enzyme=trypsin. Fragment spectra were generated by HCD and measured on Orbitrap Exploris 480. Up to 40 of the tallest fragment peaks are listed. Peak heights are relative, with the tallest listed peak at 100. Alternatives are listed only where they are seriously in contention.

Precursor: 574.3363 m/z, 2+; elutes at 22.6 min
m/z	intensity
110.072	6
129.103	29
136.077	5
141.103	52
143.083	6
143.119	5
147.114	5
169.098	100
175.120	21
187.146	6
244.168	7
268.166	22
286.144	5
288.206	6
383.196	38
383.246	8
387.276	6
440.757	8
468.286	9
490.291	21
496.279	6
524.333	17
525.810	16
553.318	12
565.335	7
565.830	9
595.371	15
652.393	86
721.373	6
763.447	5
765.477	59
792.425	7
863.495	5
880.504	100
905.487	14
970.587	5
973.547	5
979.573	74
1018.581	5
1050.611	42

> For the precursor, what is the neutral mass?
Result 1146.658 Da; calc: (m/z − 1.00728) × 2.

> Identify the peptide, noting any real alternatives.
PAVDLGAHVIR
Estimated confidence: 0.99

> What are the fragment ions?
175.12: y1 | 288.21: y2 | 387.28: y3 | 524.33: y4 | 595.37: y5 | 652.39: y6 | 765.48: y7 | 383.25: y7²⁺ | 880.50: y8 | 440.76: y8²⁺ | 979.57: y9 | 490.29: y9²⁺ | 1050.61: y10 | 525.81: y10²⁺ | 169.10: b2 | 268.17: b3 | 383.20: b4 | 496.28: b5 | 973.55: b10 | 141.10: a2 | 468.29: a5 | 565.34: prec-H2O²⁺ | 110.07: Imm-H

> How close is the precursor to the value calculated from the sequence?
The theoretical value, m/z 574.3327, yields a relative error of +6.2 ppm.

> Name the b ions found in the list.
b2, b3, b4, b5 and b10.

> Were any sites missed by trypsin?
No, none.